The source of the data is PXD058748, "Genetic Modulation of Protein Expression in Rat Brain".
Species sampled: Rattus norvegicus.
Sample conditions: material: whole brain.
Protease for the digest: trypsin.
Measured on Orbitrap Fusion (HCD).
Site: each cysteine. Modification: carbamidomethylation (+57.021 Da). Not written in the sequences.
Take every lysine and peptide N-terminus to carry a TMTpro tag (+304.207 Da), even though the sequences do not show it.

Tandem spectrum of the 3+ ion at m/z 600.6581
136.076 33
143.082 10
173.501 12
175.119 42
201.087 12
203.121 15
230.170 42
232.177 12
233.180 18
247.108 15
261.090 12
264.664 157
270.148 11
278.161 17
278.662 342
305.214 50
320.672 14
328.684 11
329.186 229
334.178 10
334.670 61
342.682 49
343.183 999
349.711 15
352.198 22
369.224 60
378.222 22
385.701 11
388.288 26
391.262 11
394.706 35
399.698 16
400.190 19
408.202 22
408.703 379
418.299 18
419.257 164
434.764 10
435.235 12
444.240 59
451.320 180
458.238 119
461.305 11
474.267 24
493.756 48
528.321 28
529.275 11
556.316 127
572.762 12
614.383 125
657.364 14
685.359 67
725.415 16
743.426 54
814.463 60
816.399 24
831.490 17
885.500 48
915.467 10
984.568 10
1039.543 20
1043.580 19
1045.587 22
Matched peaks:
136.076  imm Y
143.082  AA internal
201.087  AE internal
261.090  EM internal
270.148  b2-NH3++
278.662  b2++
305.214  intact tag
334.178  b3-H2O++
334.670  b3-NH3++
343.183  b3++
391.262  a1
399.698  b4-H2O++
400.190  b4-NH3++
408.703  b4++
419.257  b1
451.320  y1
458.238  b5++
493.756  b6++
528.321  a2
529.275  b7++
556.316  b2
614.383  y2
657.364  a3
685.359  b3
725.415  y3-H2O
743.426  y3
814.463  y4
816.399  b4
885.500  y5
915.467  b5
984.568  y6
ID: NHEMVAAEYK
Probability: 99%
Calculated monoisotopic mass: 1798.9533 Da
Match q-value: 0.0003
Source protein: Coiled coil domain containing 88A (Ccdc88a, A0ABK0LW68)
Residues: 1232-1241
Species: Rattus norvegicus
Precursor neutral mass: 1798.952 Da